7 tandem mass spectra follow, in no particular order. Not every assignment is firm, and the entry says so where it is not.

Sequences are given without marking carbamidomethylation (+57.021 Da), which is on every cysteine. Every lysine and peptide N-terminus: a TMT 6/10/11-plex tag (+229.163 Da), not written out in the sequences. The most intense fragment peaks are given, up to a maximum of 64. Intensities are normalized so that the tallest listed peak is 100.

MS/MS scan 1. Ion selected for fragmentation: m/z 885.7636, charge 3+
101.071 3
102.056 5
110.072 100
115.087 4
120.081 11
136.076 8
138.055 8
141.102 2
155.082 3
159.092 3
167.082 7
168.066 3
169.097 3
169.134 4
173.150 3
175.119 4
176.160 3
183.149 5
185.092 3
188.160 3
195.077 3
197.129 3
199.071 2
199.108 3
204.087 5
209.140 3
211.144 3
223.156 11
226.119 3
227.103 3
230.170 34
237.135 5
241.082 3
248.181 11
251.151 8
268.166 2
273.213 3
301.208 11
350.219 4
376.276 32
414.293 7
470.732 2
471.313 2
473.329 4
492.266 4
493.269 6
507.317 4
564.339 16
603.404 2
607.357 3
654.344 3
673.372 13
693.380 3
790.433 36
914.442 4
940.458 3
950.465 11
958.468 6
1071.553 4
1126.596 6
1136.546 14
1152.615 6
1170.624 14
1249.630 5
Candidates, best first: unassigned

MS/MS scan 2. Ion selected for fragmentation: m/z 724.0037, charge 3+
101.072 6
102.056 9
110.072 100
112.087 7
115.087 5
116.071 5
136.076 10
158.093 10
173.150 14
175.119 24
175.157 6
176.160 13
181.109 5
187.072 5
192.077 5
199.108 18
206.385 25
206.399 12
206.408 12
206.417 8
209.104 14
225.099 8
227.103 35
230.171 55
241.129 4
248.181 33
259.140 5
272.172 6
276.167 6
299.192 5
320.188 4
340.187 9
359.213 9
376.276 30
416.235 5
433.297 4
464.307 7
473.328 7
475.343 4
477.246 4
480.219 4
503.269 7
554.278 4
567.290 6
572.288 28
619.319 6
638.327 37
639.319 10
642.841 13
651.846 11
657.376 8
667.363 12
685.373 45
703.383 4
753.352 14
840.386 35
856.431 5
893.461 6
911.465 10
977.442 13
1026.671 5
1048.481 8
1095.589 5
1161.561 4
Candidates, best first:
  EGSS[+79.9663]IPELAHSDAYQTR - 95%
  EGS[+79.9663]SIPELAHSDAYQTR - 5%
Mods: phosphorylation on S4
Ion assignments (best match):
101.072  Imm-Q
102.056  Imm-E
110.072  Imm-H
112.087  Imm-R-NH3
136.076  Imm-Y
158.093  y1-NH3+
175.119  y1+
181.109  internal AH-CO
187.072  internal DA
199.108  internal PE-CO
209.104  internal AH
225.099  internal HS
227.103  internal PE
230.171  whole tag
259.140  y2-NH3+
276.167  y2+
340.187  internal IPE
359.213  b1+
416.235  b2+
480.219  y8-H2O++
503.269  b3+
567.290  y4+
572.288  b4-H3PO4+
638.327  y5+
685.373  b5-H3PO4+
753.352  y6+
840.386  y7+
911.465  b7-H3PO4+
977.442  y8+
1048.481  y9+
1095.589  b9-H3PO4+
1161.561  y10+

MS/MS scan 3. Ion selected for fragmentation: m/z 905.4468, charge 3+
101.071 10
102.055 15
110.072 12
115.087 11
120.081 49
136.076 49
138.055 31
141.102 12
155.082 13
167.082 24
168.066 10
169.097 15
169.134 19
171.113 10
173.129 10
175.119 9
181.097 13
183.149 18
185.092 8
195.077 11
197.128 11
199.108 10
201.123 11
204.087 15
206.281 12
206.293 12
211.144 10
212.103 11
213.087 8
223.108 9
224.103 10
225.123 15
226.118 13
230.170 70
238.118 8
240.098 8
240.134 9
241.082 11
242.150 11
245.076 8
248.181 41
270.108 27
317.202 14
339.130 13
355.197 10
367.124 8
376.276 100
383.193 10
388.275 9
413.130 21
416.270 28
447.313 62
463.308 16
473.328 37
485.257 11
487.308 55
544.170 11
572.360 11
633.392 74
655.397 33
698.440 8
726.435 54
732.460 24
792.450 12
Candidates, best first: no confident match

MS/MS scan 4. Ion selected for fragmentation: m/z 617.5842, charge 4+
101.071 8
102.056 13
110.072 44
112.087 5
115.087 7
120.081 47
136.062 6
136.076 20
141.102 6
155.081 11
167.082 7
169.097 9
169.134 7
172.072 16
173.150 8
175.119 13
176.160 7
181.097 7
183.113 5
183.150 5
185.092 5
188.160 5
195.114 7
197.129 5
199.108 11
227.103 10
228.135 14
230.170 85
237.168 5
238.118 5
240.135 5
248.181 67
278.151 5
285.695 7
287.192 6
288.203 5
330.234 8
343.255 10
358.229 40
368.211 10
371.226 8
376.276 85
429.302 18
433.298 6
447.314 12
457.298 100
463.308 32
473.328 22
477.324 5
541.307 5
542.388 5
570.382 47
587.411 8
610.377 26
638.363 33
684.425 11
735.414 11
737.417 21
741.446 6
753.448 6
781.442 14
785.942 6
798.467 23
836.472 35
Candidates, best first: unknown

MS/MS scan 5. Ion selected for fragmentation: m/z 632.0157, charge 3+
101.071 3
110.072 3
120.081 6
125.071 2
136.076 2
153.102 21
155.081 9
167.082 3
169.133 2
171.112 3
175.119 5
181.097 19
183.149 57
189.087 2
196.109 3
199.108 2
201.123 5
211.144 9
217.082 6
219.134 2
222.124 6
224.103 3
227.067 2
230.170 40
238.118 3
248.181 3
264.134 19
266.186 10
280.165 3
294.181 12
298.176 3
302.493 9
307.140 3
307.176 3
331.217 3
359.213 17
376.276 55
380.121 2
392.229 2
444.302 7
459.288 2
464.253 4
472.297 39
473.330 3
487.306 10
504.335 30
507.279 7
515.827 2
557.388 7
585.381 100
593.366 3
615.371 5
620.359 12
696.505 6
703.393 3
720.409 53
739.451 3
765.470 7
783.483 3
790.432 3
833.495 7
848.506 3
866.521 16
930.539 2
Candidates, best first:
  EILPTT[+79.9663]PISEQK - 95%
Mods: phosphorylation on T6
Ion assignments:
101.071  Imm-Q
171.112  internal PT-CO
181.097  internal PT-H2O
183.149  internal LP-CO
189.087  internal SE-CO
199.108  internal PT
201.123  internal IS
211.144  internal LP
217.082  internal SE
230.170  whole tag
280.165  internal PIS-H2O
298.176  internal PIS
331.217  a1+
359.213  b1+
376.276  y1+
380.121  internal PTT[+79.9663]
444.302  a2+
472.297  b2+
487.306  y2-NH3+
504.335  y2+
557.388  a3+
585.381  b3+
615.371  y3-H2O+
720.409  y4+
765.470  b5-H2O+
783.483  b5+
833.495  y5+
866.521  b6-H3PO4+
930.539  y6+

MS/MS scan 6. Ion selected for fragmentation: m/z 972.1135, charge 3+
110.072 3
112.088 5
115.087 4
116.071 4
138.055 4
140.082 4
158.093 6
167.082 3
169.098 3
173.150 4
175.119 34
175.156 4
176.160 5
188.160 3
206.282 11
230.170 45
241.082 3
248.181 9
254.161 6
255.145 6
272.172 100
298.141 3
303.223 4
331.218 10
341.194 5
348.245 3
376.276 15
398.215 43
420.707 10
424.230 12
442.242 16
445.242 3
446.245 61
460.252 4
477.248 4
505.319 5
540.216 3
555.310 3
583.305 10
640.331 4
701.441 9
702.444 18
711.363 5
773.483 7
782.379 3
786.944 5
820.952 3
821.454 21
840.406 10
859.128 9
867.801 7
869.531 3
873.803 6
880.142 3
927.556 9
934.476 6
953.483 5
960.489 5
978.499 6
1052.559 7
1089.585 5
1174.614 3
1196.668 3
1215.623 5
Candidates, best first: no confident match

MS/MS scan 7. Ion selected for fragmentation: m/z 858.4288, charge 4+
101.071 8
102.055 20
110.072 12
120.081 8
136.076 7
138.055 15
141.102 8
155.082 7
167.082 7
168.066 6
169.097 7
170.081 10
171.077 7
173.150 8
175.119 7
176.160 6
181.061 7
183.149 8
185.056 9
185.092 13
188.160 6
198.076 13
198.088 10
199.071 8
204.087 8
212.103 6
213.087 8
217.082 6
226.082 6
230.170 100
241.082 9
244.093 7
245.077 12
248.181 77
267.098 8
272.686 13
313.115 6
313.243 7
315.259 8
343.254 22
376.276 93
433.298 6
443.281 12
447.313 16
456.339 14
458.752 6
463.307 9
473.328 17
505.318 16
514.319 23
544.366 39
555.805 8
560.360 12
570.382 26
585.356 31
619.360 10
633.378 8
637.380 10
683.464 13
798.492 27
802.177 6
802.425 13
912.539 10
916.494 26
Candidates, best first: no confident match

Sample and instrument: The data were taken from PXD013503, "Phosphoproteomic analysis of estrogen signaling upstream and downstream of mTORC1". Sample origin: Homo sapiens. Run on Q Exactive.